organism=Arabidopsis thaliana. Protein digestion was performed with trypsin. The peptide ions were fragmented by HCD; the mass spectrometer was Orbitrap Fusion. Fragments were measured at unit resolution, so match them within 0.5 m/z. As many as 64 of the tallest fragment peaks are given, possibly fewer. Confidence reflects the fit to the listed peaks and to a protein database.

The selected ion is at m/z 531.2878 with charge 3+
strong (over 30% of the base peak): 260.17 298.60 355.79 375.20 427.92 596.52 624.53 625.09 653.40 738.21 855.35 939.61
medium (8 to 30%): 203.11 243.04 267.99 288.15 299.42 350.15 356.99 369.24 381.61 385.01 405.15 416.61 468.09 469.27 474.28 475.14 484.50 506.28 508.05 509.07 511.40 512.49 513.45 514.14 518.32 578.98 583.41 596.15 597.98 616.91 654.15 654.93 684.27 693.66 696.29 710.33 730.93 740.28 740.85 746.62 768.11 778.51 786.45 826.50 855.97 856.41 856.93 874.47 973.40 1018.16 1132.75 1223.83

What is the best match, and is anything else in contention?
ISRPGLISDFMDLK
Conf.: secure, 99%

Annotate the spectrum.
y2+ at 260.17; b7++ at 369.24; y3+ at 375.20; y6++ at 385.01; y7++ at 427.92; y4+ at 506.28; b5+ at 511.40; b6+ at 624.53; y5+ at 653.40; y12++ at 696.29; y13++ at 740.28; y7+ at 855.35; b9+ at 939.61

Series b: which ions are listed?
b5, b6, b7 and b9.

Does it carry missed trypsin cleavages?
None present.

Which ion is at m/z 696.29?
The m/z 696.29 peak is y12++, meaning the last 12 residues (RPGLISDFMDLK), charge 2+.

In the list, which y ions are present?
y2, y3, y4, y5, y6, y7, y12 and y13.